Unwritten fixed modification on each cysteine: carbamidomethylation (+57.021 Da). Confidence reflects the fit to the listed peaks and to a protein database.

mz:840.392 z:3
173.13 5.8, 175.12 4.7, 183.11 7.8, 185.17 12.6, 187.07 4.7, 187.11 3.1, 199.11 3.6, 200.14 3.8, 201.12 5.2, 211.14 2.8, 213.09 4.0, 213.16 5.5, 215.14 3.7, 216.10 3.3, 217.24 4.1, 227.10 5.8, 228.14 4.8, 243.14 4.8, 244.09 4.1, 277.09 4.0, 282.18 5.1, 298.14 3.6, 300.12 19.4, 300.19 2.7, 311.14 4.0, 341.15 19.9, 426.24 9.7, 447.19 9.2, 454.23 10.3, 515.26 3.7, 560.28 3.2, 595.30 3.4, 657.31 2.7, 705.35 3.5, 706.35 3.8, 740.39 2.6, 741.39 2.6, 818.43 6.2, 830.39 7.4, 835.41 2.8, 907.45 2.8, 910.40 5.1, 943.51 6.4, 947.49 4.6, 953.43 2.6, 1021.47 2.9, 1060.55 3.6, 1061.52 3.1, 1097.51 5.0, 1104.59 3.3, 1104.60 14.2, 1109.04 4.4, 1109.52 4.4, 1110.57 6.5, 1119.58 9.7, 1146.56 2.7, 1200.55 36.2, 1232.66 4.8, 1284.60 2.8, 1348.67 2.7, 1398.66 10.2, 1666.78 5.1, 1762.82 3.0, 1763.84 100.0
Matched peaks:
y_5: 515.26
y_7 +EW: 830.39
y_10 +PCI: 1200.55
y_12 +PT: 1398.66
b_2 +VL: 213.16
b_3 +S: 300.19
y_2-NH3: 187.11
b_3-H2O: 282.18
a_2: 185.17
Proposed peptide: VLSVACAFTGDPTPCIEWSHSGK (90%)
Modifications: only the fixed ones | Molecular formula: C110H167N29O35S2 | Share of listed intensity explained: 18% | Backbone bonds with an ion: 6 of 22 | From protein: Titin isoform X1 (ttn.1, A0AC58GHJ4) | Location: 27474-27496

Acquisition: Organism(s): Danio rerio. Experimental condition: material: regenerating mandible tissue. Digestion was done with trypsin. The data come from Q Exactive HF. Multiply charged fragments may be listed at their singly charged m/z, since the data were charge-deconvoluted.